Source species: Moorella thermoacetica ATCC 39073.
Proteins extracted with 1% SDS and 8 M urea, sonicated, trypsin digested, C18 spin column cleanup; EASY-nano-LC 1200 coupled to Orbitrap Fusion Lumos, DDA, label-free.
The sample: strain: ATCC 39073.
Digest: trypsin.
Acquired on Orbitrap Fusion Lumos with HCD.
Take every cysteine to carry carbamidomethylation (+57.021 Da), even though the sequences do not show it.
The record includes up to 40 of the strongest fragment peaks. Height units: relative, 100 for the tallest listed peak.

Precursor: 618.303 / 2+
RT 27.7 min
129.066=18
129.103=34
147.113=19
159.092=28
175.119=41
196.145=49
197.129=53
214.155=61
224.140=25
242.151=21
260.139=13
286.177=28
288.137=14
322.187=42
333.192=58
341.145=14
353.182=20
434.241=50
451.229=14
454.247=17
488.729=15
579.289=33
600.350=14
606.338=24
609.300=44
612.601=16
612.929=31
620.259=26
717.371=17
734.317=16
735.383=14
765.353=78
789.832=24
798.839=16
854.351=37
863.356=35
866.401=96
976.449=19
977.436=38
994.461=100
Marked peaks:
175.119	y1
214.155	a2
224.140	b2-H2O
242.151	b2
322.187	y2
353.182	b3-NH3
451.229	y3
488.729	y8-H2O^2+
579.289	y4
609.300	precursor-H2O^2+
765.353	y6
866.401	y7
976.449	y8-H2O
977.436	y8-NH3
994.461	y8
Best hit: QIQTGEQEFR
Certainty: 0.99
Molecular formula: C52H82N16O19
Monoisotopic mass: 1234.5942 Da
Backbone bonds with an ion: 7 of 9
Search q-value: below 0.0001
Observed mass: 1234.591 Da